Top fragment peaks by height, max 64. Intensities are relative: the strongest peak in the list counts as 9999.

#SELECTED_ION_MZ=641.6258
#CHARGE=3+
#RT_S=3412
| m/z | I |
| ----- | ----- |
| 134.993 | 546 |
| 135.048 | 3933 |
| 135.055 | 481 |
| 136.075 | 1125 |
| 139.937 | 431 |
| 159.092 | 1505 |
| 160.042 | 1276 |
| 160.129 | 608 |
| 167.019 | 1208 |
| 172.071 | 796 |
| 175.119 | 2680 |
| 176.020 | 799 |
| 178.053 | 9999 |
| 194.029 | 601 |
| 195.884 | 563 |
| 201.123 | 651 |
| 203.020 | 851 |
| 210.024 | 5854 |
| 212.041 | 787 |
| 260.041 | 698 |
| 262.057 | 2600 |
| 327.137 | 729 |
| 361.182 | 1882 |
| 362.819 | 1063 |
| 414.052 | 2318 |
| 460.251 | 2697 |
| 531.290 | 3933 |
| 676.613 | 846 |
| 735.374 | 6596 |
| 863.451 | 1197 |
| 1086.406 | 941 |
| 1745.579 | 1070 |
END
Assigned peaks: y1 +R at 175.119, y3 +AD at 361.182, y4 +V at 460.251, y5 +A at 531.290, y7 +GF at 735.374, y8 +Q at 863.451, b2 +GN at 172.071, immonium W at 159.092
Suggested sequence: GNSGDQWSDLQGFAVADR
Reliability: good, 90%
Modified residues: none | Chemical formula: C81H119N25O30 | Error: +0.1 ppm | Matched intensity: 35% | Bond coverage: 7 of 17 | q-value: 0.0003 | Precursor neutral mass: 1921.856 Da | Residues the ladder does not order: G1-N2, S3-L10, G12-F13, A16-D17

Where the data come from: The origin of the sample is Arabidopsis thaliana. Conditions of this sample: strain: Col-0; material: seedlings; time: 2 weeks old. Protease for the digest: trypsin. Setup: Q Exactive, HCD.